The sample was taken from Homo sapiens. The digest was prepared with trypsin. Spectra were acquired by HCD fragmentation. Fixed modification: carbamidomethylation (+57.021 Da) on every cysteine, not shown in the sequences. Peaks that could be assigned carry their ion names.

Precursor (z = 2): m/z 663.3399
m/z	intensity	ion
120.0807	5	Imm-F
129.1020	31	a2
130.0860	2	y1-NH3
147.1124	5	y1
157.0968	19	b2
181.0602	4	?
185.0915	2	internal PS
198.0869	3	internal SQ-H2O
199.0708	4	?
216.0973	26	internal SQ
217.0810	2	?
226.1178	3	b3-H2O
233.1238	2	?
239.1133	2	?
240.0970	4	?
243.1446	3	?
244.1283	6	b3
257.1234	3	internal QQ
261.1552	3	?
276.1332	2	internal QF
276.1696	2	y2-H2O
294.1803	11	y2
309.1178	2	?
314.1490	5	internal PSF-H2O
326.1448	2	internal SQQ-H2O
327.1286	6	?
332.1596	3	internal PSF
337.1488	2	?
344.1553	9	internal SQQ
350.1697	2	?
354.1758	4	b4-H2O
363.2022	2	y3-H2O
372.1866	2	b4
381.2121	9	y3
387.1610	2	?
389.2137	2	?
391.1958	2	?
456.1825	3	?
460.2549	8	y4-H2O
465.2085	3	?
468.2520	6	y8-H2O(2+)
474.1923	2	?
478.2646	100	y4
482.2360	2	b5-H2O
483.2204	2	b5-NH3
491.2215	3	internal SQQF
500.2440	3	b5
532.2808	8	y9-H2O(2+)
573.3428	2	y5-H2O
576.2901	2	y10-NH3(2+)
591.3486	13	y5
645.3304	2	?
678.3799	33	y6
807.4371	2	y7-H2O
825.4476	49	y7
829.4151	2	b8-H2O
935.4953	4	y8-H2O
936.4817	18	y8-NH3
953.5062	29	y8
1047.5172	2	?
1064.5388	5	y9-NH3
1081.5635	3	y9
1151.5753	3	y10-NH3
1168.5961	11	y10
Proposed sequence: GVSQQFSLPSFK at M+1 (high, 90%)
Mods: none; Calculated mass: 1323.6823 Da; Share of listed intensity explained: 90%; Cleavages seen: 10 of 11; Source protein: E3 ubiquitin-protein ligase MGRN1 (MGRN1, O60291); Location: 166-177; Protein's organism: Homo sapiens; Neutral mass: 1324.665 Da (M+1 peak); Order taken from the database: G1-V2